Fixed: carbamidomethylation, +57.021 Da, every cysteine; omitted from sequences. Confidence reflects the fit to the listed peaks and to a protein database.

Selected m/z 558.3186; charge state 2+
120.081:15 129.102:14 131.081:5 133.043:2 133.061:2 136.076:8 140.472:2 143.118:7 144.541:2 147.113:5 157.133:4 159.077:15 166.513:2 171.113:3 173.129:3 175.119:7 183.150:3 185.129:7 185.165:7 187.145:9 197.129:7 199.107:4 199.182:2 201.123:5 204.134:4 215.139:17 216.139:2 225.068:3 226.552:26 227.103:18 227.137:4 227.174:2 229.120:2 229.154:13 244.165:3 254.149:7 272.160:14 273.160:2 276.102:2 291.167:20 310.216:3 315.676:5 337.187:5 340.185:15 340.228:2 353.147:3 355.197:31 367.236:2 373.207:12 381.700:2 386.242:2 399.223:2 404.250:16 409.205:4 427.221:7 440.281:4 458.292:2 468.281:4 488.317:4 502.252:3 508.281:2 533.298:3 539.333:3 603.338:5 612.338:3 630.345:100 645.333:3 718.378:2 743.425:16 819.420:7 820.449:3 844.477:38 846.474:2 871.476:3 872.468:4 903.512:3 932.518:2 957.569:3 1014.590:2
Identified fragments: 129.102 y1-H2O, 131.081 a2, 143.118 int(GI-CO), 147.113 y1, 159.077 b2, 171.113 int(GI), 173.129 int(IS-CO), 187.145 int(IT-CO), 197.129 int(IT-H2O), 199.107 int(PE-CO), 201.123 int(IS), 204.134 y2, 215.139 int(IT), 227.103 int(PE), 244.165 a3, 254.149 b3-H2O, 272.160 b3, 291.167 y3, 315.676 y6 2+, 340.185 int(IPE), 355.197 b4-H2O, 373.207 b4, 386.242 y4-H2O, 404.250 y4, 427.221 int(PEIS), 468.281 b5-H2O, 533.298 y5, 612.338 y6-H2O, 630.345 y6, 743.425 y7, 844.477 y8, 957.569 y9, 1014.590 y10
Plausible peptides:
1. TGITIPEISGK (0.99)
Elemental formula: C49H86N12O17
Mass error: -0.7 ppm
Matched intensity: 68%
Cleavages seen: 10 of 10
Source protein: GLUG domain-containing protein (CBS1_07545, A0ABX5QT97)
Organism: Fervidobacterium changbaicum
Peptide ends: one end was not made by the enzyme
Order not shown by the fragments: none

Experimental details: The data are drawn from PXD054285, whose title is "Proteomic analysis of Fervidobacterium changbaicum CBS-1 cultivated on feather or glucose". Sampled organism(s): Fervidobacterium changbaicum. Conditions of this sample: strain: CBS-1; genome: CP026721. Enzymatic digestion was performed using trypsin. The mass spectrometer used for acquisition was Orbitrap Exploris 480.